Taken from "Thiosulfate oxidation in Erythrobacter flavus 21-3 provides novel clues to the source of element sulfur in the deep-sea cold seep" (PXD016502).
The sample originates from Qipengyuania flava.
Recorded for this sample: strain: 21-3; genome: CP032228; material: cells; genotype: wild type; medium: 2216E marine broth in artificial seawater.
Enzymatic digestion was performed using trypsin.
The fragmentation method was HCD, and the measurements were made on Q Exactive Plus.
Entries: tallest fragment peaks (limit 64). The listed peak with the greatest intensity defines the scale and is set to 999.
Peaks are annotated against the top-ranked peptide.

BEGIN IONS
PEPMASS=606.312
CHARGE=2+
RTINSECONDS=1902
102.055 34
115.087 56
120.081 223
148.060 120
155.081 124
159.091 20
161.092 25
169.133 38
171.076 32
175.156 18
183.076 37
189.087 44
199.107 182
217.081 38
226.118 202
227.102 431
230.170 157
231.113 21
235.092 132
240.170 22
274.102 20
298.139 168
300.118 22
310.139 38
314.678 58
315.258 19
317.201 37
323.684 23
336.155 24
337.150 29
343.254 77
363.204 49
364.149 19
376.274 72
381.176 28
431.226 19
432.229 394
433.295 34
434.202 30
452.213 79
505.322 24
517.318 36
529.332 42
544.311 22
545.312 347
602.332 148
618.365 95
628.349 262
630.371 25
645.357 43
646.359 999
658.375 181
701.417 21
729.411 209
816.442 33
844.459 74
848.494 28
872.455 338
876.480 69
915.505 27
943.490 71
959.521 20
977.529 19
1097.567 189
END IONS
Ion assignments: {"E immonium": 102.055, "F immonium": 120.081, "y1": 148.060, "W immonium": 159.091, "y2-18": 217.081, "cleaved tag": 230.170, "y2": 235.092, "a1": 315.258, "b1": 343.254, "b2": 529.332, "b3": 658.375, "a4": 701.417, "b4": 729.411, "b5": 876.480, "b6-18": 959.521, "b6": 977.529}
Potential peptides: {"[+229.1629]-LWEAFTSE": "99%"}
Modifications: a TMT 6/10/11-plex tag on the N-terminus | Molecular formula: C54[13C]4H83N10[15N]O17 | Theoretical neutral mass: 1210.6073 Da | Share of listed intensity explained: 21% | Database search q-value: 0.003 | Organism: Qipengyuania flava | Measured neutral mass: 1210.609 Da | Peptide ends: one end was not made by the enzyme